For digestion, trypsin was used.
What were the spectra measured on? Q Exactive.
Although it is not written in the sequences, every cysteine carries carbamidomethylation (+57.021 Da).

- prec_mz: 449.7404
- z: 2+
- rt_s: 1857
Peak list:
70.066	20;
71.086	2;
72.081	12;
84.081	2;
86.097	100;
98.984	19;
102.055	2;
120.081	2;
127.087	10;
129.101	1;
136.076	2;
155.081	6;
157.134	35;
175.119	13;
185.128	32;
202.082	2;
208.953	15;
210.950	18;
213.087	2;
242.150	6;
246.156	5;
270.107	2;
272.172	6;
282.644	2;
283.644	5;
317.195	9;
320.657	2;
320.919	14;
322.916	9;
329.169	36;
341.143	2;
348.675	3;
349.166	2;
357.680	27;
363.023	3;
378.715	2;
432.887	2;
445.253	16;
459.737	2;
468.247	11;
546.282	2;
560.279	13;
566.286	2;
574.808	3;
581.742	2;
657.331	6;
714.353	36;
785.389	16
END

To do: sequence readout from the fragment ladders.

Converting the precursor at m/z 449.7404 (2+) to neutral mass gives 897.466 Da.

y series, read from the C-terminus, beginning at water plus a proton (19.018):
y1 175.119: +156.101 = R
y2 246.156: +71.037 = A
y3 317.195: +71.039 = A
y4 445.253: +128.058 = Q
y5 560.279: +115.026 = D
y6 657.331: +97.052 = P
y7 714.353: +57.022 = G
y8 785.389: +71.036 = A
Subtracting the last y ion from MH+: 113.08 = L/I

Reading the b ions from the N-terminus, with a proton (1.007) as the start:
b2 185.128: +184.121 = a gap (could be A + L/I, in either order)
b3 242.150: +57.022 = G

Matched peptide: IAGPDQAAR. Calculated mass: 897.467 Da. The steps do not tell L from I, so the letters chosen there are not shown by the ladders.

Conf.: 99%
Interpreted peaks: 70.066 = imm P | 86.097 = imm L/I | 127.087 = int. GP-CO | 155.081 = int. GP | 157.134 = a2 | 175.119 = y1 | 185.128 = b2 | 213.087 = int. PD | 242.150 = b3 | 246.156 = y2 | 270.107 = int. GPD | 317.195 = y3 | 320.657 = y6-NH3²⁺ | 329.169 = y6²⁺ | 341.143 = int. PDQ | 348.675 = y7-H2O²⁺ | 349.166 = y7-NH3²⁺ | 357.680 = y7²⁺ | 445.253 = y4 | 560.279 = y5 | 657.331 = y6 | 714.353 = y7 | 785.389 = y8